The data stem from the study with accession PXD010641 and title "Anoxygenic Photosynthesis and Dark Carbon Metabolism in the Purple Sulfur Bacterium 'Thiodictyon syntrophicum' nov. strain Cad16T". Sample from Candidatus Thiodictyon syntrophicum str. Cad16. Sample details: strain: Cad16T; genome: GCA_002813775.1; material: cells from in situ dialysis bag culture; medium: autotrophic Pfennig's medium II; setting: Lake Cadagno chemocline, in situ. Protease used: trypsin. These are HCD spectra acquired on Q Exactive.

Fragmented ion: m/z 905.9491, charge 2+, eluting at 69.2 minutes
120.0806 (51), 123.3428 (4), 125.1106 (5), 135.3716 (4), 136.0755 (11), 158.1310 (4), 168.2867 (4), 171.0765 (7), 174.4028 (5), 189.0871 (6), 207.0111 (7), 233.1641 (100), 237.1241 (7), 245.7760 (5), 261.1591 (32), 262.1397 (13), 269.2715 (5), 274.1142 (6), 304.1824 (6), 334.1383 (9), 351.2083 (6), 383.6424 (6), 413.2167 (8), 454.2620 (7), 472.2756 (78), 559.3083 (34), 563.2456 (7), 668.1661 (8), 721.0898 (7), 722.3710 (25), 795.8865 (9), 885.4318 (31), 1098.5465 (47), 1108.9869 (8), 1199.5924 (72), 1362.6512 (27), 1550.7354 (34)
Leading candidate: FISTYTGGVYYSPIDK (99%)
Modified residues: none | Chemical formula: C86H123N17O26 | Monoisotopic mass: 1809.8825 Da | Error: +0.6 ppm | Explained intensity: 81% | Cleavages seen: 9 of 15 | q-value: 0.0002 | Species: Candidatus Thiodictyon | Observed mass: 1809.884 Da | Residues whose order the peaks leave open: F1-I2, S3-T4, G7-V9, P13-I14, D15-K16
Annotation:
120.08	immonium F
136.08	immonium Y
171.08	int(ST-18)
189.09	int(ST)
233.16	a2
261.16	b2
262.14	y2
454.26	y4-18
472.28	y4
559.31	y5
722.37	y6
885.43	y7
1098.55	y10
1199.59	y11
1362.65	y12
1550.74	y14